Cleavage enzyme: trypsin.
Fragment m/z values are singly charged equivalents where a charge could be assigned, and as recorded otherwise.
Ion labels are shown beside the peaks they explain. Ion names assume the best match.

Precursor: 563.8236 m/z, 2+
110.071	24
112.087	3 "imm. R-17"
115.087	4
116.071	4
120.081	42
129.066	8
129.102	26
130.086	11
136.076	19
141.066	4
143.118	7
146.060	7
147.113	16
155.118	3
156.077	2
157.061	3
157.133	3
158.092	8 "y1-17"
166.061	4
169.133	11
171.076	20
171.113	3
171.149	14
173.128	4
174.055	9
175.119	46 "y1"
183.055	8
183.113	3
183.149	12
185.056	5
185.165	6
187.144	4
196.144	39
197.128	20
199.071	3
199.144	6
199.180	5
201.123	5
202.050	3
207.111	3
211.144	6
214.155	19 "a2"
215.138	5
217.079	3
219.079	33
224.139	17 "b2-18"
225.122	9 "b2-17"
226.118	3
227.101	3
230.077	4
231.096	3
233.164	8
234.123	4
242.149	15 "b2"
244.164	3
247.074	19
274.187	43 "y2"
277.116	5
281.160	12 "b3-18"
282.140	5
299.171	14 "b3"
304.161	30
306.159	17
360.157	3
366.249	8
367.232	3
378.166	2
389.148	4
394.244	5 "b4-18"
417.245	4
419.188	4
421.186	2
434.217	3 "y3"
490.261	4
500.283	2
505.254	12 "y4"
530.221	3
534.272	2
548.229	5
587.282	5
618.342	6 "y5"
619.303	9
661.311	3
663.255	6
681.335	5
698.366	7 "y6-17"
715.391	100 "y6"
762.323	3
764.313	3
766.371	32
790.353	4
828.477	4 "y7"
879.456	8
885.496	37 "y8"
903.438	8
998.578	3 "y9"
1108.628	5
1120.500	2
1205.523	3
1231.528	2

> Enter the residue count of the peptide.
A total of 10 residues.

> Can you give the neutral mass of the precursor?
1125.633 Da, from (m/z − 1.00728) × 2.

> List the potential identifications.
QLGLPLAC[Carbamidomethyl]VR
Confidence: confident, 99%

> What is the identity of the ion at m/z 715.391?
Ion y6 is the peak at m/z 715.391: the last 6 residues (PLACVR), charge 1+.

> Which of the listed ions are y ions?
y1, y2, y3, y4, y5, y6, y7, y8 and y9.

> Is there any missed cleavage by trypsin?
Zero missed sites.